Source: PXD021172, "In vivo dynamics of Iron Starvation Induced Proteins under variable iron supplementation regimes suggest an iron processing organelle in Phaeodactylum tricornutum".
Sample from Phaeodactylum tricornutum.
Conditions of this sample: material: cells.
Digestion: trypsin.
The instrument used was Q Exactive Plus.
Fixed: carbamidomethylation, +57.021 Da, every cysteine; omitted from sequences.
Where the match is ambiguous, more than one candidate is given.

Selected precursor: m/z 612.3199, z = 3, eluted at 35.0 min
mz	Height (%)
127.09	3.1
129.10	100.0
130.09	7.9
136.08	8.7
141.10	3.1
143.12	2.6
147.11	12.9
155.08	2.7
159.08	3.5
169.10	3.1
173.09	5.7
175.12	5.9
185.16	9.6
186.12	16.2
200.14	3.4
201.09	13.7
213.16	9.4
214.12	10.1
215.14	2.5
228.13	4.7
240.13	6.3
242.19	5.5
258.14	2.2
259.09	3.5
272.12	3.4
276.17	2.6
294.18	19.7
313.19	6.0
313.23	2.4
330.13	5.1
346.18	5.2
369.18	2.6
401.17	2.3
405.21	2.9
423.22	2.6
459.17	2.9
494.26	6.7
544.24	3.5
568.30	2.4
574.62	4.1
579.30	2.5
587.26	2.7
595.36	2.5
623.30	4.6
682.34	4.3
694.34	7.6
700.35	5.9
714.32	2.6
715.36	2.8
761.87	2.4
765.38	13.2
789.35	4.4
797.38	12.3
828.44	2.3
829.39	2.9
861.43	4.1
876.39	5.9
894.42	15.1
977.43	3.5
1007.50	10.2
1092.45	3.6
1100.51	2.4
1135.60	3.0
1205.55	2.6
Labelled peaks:
129.10	y1-H2O
294.18	y2
894.42	y8
765.38	y7
147.11	y1
797.38	y14++
1007.50	y9
130.09	y1-NH3
694.34	y6
494.26	y4
700.35	b6
242.19	b2
330.13	internal AEE
623.30	y5
682.34	b6-H2O
861.43	y15++
574.62	y15+++
272.12	internal EAA
1135.60	y10
459.17	internal AEEE
405.21	y3-H2O
423.22	y3
276.17	y2-H2O
568.30	y10++
761.87	y13++
313.23	b3
828.44	b7
401.17	internal EAAE
Peptide: IKAEEEKLEAAEAEFK
Assignment confidence: 99%
Elemental formula: C81H131N19O29
Calculated monoisotopic mass: 1833.9360 Da
Explained intensity: 60%
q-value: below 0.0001
Measured neutral mass: 1833.938 Da